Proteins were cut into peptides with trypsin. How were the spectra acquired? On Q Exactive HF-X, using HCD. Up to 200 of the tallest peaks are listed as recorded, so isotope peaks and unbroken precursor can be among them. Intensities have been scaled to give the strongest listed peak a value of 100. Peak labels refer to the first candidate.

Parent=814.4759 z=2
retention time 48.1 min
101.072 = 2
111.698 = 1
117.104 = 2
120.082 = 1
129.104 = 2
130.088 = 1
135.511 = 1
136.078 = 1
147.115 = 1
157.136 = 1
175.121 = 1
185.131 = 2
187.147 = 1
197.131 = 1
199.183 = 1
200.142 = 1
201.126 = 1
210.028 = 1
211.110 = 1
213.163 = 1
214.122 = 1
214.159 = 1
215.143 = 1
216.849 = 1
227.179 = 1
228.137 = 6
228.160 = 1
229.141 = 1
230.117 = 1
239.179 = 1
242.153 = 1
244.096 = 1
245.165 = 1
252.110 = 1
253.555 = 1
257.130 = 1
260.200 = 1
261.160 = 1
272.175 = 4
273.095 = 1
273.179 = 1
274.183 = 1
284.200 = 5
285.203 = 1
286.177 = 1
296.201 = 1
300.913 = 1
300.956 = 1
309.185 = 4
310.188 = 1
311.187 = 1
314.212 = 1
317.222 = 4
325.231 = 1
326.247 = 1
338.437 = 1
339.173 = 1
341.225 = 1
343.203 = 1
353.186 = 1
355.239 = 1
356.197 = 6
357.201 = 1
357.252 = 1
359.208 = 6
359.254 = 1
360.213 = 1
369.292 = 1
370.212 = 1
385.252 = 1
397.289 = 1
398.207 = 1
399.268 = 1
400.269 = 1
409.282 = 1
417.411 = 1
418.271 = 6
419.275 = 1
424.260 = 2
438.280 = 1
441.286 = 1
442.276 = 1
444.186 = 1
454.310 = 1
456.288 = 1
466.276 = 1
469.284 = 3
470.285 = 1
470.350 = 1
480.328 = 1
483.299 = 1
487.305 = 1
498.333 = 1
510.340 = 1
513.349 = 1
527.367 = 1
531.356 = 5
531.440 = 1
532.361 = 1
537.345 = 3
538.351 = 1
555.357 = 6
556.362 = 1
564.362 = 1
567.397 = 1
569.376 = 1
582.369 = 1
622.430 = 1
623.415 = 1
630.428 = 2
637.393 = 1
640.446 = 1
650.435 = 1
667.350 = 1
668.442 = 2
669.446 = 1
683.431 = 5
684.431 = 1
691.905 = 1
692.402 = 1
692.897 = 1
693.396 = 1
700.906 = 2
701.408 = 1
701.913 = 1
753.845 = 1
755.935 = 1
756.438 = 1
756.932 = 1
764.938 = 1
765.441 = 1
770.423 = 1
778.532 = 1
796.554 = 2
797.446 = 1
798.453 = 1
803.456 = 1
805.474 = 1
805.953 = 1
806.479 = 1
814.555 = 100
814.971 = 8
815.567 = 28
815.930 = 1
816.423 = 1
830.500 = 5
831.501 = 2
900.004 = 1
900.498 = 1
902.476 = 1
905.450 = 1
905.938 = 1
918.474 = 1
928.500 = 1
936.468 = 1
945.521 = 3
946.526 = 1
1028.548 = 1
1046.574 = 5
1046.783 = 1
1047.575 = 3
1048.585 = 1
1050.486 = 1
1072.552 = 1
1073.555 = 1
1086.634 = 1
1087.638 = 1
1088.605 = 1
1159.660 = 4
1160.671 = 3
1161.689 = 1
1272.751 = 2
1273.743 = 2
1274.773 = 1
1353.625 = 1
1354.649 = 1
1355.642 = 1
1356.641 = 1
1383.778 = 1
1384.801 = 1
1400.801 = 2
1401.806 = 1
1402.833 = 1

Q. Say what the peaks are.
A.
175.121,y1
359.208,y3
487.305,y4
683.431,y6
830.500,y7
1046.574,y9
1159.660,y10
1272.751,y11
1400.801,y12
700.906,y12^2
764.938,y13^2
228.137,b2
356.197,b3
469.284,b4
582.369,b5
798.453,b7
945.521,b8
928.500,y8-17
1383.778,y12-17
691.905,y12-18^2
692.402,y12-17^2
755.935,y13-18^2
211.110,b2-17
339.173,b3-17
564.362,b5-18
200.142,a2
441.286,a4
805.474,parent-18^2
805.953,parent-17^2
355.239,internal QLL
370.212,internal QQL
456.288,internal QLLT
483.299,internal QQLL
101.072,imm. Q
120.082,imm. F
229.141,b2 isotope
357.201,b3 isotope
360.213,y3 isotope
470.285,b4 isotope
684.431,y6 isotope
701.408,y12^2 isotope
701.913,y12^2 2nd isotope
765.441,y13^2 isotope
831.501,y7 isotope
946.526,b8 isotope
1047.575,y9 isotope
1048.585,y9 2nd isotope
1160.671,y10 isotope
1401.806,y12 isotope

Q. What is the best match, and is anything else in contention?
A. VQQLLTDFPVKPSR (very strong, 99%)

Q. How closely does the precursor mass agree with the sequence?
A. Referenced to the computed m/z of 814.4619, the error is +17.1 ppm.